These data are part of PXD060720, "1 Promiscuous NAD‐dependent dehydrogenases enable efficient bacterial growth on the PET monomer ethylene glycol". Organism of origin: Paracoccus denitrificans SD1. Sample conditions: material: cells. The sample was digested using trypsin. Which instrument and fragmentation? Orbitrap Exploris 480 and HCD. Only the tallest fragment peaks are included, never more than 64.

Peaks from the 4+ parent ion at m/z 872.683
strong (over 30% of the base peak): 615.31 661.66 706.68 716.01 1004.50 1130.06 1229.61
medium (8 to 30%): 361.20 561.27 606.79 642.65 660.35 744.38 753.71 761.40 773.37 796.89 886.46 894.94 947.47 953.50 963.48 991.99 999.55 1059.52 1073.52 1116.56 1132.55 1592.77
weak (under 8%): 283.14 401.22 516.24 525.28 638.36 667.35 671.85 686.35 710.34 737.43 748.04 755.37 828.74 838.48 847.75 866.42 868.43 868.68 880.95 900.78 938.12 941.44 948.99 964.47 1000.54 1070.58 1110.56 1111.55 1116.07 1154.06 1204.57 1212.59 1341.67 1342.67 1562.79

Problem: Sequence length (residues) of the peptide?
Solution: The peptide is 31 residues long.

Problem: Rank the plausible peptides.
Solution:
1. GVRPDIVTDQTSAHDPVHGYLPQGWTVAEWR (99%)

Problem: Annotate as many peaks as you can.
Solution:
361.20  y2
561.27  y4
660.35  y5
761.40  y6
947.47  y7
1004.50  y8
1132.55  y9
1229.61  y10
615.31  y10^2+
671.85  y11^2+
1562.79  y13
525.28  b5
638.36  b6
737.43  b7
838.48  b8
953.50  b9
1592.77  b15
796.89  b15^2+
894.94  b17^2+
963.48  b18^2+
642.65  b18^3+
991.99  b19^2+
661.66  b19^3+
1073.52  b20^2+
716.01  b20^3+
1130.06  b21^2+
753.71  b21^3+
828.74  b23^3+
847.75  b24^3+
1212.59  y10-NH3
606.79  y10-NH3^2+
773.37  y13-NH3^2+
868.43  parent-NH3^4+
283.14  PQG internal
868.68  parent-NH3^4+ M+1

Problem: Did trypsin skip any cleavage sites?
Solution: The peptide contains none.